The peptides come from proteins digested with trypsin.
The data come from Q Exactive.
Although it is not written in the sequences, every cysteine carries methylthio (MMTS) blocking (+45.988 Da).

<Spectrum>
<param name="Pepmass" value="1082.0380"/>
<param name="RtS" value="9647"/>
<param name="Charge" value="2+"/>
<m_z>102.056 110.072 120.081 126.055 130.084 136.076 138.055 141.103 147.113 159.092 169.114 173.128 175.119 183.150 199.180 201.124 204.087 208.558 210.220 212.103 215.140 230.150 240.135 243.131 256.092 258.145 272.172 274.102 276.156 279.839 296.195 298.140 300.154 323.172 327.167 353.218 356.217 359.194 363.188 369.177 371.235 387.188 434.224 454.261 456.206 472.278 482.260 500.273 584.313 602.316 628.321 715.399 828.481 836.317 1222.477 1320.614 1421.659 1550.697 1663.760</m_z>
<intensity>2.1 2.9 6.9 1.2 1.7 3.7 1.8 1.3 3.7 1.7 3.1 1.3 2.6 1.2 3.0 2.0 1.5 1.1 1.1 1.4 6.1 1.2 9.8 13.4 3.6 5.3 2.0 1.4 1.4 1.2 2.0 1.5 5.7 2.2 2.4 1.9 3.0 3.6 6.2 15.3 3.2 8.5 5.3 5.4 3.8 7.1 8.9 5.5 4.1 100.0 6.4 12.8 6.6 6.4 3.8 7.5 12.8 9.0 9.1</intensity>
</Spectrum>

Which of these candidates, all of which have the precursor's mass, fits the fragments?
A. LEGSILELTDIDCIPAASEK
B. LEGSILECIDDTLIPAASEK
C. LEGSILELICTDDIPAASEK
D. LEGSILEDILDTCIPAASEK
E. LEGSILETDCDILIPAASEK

E, which is LEGSILETDCDILIPAASEK.

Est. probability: 0.90
Ions assigned: immonium E (102.06); y1-NH3 (130.08); y1 (147.11); int(SI-CO) (173.13); int(SI) (201.12); a2 (215.14); int(PAA) (240.14); b2 (243.13); int(EGS-H2O) (256.09); y2-H2O (258.15); int(EGS) (274.10); y2 (276.16); b3 (300.15); int(PAAS) (327.17); int(IPAA) (353.22); int(ILE) (356.22); a4 (359.19); y3 (363.19); b4-H2O (369.18); b4 (387.19); y4 (434.22); int(PAASE) (456.21); a5 (472.28); b5-H2O (482.26); b5 (500.27); y6-H2O (584.31); y6 (602.32); y7 (715.40); y8 (828.48); b11 (1222.48); y12 (1320.61); y13 (1421.66); y14 (1550.70); y15 (1663.76)